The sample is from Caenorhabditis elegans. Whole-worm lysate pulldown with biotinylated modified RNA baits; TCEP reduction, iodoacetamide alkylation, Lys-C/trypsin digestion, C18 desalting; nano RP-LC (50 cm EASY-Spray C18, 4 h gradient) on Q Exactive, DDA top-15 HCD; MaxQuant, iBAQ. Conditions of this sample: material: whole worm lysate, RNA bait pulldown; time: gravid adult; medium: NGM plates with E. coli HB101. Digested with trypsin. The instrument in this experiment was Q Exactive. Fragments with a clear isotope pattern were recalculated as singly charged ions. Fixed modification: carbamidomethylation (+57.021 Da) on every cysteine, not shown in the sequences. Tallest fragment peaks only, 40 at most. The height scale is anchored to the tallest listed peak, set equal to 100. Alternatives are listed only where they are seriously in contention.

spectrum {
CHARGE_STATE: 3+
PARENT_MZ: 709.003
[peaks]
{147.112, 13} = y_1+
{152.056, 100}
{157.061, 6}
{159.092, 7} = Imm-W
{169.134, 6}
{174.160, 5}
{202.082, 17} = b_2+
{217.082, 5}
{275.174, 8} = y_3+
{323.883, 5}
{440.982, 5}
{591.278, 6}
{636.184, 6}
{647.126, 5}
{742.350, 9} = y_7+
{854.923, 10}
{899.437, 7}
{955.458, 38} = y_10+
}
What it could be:
1) NSDTPVWQEIGGVTNHDAGK, 0.90
Chemical formula: C90H137N27O33
Cleavages seen: 5 of 19
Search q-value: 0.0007
Neutral mass: 2123.987 Da
Residues whose order the peaks leave open: N1-S2, D3-I10, G11-V13, T14-D17, A18-G19